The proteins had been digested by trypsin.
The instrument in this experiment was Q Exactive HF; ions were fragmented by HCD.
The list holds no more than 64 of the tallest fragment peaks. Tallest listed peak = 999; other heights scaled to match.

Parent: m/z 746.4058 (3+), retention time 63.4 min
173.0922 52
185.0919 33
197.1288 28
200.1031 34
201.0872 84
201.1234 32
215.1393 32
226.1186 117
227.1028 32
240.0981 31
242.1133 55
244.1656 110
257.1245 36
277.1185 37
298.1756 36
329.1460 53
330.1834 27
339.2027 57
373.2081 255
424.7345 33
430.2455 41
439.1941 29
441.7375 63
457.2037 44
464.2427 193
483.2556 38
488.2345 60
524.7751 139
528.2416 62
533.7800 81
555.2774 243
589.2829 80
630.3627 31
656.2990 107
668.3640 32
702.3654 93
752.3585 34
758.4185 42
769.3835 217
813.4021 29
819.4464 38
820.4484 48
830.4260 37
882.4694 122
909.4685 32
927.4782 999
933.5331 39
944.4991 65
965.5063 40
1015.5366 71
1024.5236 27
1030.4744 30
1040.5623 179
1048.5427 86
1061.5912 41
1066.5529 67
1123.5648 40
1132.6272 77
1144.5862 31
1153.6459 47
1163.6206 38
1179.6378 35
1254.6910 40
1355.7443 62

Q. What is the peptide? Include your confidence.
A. {"AEQQAQILTTLLPQLTDPEK": "almost certain, 99%"}

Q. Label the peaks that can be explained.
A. 927.4782 is y8+, 373.2081 is y3+, 555.2774 is int PQLTD, 769.3835 is b7+, 464.2427 is y8++, 1040.5623 is y9+, 882.4694 is b8+, 226.1186 is int PQ, 656.2990 is b6+, 702.3654 is y6+, 201.0872 is b2+, 589.2829 is y5+, 1066.5529 is b10-H2O+, 1355.7443 is y12+, 528.2416 is b5+, 488.2345 is y4+, 339.2027 is int LPQ, 329.1460 is b3+, 173.0922 is a2+, 1153.6459 is y10+, 457.2037 is b4+, 1254.6910 is y11+, 965.5063 is b9-H2O+, 830.4260 is y7+, 257.1245 is int QQ, 1179.6378 is b11-H2O+, 752.3585 is b7-NH3+, 200.1031 is int QA, 909.4685 is y8-H2O+, 227.1028 is int PE, 215.1393 is int LT, 439.1941 is b4-H2O+, 813.4021 is y7-NH3+, 197.1288 is int LT-H2O

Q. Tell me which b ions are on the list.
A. b2, b3, b4, b5, b6, b7 and b8.